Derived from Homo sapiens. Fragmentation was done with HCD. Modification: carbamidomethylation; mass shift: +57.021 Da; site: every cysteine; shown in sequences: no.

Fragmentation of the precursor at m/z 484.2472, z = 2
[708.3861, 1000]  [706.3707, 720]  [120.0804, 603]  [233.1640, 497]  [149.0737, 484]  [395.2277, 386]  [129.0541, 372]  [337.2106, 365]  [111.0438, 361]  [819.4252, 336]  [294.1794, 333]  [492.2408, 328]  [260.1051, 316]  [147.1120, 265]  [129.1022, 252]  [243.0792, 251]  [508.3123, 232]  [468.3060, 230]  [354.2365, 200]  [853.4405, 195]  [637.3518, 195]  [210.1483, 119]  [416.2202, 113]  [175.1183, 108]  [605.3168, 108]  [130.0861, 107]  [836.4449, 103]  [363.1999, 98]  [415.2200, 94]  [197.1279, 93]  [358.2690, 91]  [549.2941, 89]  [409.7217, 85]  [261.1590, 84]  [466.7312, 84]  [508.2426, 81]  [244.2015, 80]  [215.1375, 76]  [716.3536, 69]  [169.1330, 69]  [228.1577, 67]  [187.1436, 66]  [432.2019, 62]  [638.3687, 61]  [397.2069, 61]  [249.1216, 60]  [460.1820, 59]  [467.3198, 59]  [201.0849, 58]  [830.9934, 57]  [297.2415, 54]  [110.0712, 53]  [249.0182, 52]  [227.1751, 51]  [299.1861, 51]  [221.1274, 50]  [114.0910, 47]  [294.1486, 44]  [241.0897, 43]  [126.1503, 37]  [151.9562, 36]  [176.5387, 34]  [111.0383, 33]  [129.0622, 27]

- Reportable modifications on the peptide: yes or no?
  No, nothing to report.

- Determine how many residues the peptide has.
  It contains 8 residues.

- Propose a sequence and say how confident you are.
  - MQAEITFK, firm

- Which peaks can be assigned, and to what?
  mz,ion
120.08,F immonium
129.10,y(1)-H2O
130.09,y(1)-NH3
147.11,y(1)
243.08,b(2)-NH3
260.11,b(2)
294.18,y(2)
395.23,y(3)
409.72,y(7)-H2O 2+
460.18,b(4)
508.31,y(4)
637.35,y(5)
708.39,y(6)
819.43,y(7)-NH3
836.44,y(7)